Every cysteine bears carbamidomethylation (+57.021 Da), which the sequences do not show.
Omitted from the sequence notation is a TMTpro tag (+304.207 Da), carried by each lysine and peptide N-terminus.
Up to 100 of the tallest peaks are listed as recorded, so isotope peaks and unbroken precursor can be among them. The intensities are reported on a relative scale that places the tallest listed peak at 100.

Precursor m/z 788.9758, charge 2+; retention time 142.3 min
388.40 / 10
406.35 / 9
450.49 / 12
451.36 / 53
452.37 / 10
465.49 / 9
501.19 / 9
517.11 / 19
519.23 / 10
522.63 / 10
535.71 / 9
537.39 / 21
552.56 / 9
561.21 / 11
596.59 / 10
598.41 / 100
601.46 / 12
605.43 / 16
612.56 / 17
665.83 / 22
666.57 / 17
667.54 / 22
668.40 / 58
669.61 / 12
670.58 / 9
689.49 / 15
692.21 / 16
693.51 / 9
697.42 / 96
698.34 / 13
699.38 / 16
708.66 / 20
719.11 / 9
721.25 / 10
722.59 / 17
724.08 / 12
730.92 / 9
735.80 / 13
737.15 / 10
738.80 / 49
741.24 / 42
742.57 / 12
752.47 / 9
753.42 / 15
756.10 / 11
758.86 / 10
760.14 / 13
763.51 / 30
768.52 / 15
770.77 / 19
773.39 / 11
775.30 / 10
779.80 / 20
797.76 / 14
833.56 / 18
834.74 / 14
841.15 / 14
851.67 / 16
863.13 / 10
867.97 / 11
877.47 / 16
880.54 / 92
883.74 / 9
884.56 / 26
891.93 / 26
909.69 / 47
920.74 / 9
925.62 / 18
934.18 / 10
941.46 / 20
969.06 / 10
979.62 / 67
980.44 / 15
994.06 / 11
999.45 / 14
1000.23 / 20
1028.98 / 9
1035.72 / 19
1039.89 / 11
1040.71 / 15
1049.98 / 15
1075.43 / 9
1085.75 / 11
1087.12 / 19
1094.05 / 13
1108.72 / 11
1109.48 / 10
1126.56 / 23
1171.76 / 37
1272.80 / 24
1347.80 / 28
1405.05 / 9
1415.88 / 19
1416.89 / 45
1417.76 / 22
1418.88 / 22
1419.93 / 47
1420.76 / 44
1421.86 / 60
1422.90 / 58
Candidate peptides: {"TMMLVVFK": "99%"}
Modified residues: only the fixed ones
Formula: C61[13C]14H127N11[15N]4O16S2
Explained intensity: 32%
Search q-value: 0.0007
Order not fixed by the main ion series: L4-V5
Fragment matches: 406.35 (b1), 451.36 (y1), 452.37 (y1 iso1), 519.23 (b2-H2O), 537.39 (b2), 598.41 (y2), 668.40 (b3), 697.42 (y3), 698.34 (y3 iso1), 763.51 (b4-H2O), 880.54 (b5), 909.69 (y5), 979.62 (b6), 980.44 (b6 iso1), 1040.71 (y6), 1171.76 (y7)

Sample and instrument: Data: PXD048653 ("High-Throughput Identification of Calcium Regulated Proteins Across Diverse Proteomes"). The sample derives from Homo sapiens. HEK293T lysate mixed with EGTA, CaCl2, MgCl2 or both, heated 42-62 °C, soluble fraction collected; reduced, alkylated, SP3 cleanup, LysC/trypsin digestion, TMTpro labelling, fractionation; Orbitrap Eclipse LC-MS/MS. The sample: strain: HEK293T; material: cell lysate, soluble fraction after heating; treatment: thermal gradient 42-62 °C (PISA); fraction: 2. Enzymatic digestion was performed using trypsin. The spectra come from Orbitrap Eclipse, and fragmentation was by CID. Fragment m/z values are accurate only to about 0.5.